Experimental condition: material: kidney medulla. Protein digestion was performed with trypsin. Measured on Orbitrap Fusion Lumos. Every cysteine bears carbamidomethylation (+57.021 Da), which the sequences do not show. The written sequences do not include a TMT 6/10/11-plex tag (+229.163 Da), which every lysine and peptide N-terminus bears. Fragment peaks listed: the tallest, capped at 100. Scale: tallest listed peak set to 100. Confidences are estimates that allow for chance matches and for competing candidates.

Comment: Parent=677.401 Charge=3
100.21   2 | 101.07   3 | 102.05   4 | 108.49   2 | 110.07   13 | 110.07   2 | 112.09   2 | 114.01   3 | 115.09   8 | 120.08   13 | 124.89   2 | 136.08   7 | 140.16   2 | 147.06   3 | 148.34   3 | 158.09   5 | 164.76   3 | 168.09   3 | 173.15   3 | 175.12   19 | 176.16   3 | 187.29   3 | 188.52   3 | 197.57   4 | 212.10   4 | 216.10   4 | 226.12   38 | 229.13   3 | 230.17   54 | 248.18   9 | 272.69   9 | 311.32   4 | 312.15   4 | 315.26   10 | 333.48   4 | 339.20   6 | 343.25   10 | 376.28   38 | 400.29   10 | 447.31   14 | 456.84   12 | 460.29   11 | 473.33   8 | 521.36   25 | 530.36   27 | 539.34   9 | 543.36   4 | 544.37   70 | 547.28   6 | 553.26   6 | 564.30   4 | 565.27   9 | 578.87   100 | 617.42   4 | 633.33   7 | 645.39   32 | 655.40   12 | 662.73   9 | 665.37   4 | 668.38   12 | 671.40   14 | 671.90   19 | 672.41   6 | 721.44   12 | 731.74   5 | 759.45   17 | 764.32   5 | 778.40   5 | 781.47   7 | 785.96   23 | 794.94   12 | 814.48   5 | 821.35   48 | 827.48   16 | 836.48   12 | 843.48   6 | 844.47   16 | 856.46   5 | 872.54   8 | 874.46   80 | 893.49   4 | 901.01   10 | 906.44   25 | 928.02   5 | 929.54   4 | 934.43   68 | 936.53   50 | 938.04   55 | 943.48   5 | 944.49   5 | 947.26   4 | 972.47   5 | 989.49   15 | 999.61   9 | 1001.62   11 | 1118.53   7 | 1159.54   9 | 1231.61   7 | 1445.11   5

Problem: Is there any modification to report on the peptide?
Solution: Yes. Modification(s): deamidation on N6.

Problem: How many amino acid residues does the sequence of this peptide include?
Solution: Number of residues: 14.

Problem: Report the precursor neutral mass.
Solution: (m/z − 1.00728) × 3 = 2029.181 Da.

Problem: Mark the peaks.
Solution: y1 +R 175.12; y4 +TIA 460.29; y8 874.46; y9 +N[Deamidated] 989.49; y10 +E 1118.53; y11 +L 1231.61; y12^2 +K 794.94; y13^2 +V 844.47; b1 +I 343.25; b3^2 +VK 400.29; b4^2 +L 456.84; b5^2 +E 521.36; b6^2 +N[Deamidated] 578.87; b8^2 +GE 671.90; b9^2 +V 721.44; b10^2 +E 785.96; b11^2 +T 836.48; y1-NH3 158.09; y2-NH3 229.13; y9-NH3 972.47; b11-H2O^2 827.48; a1 315.26; prec-H2O^3 671.40; imm. E 102.05; imm. R-NH3 112.09; tag ion 230.17

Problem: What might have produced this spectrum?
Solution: IVKLEN[Deamidated]GEVETIAR (99%)

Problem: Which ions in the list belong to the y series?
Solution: y1, y4, y8, y9, y10, y11, y12 and y13.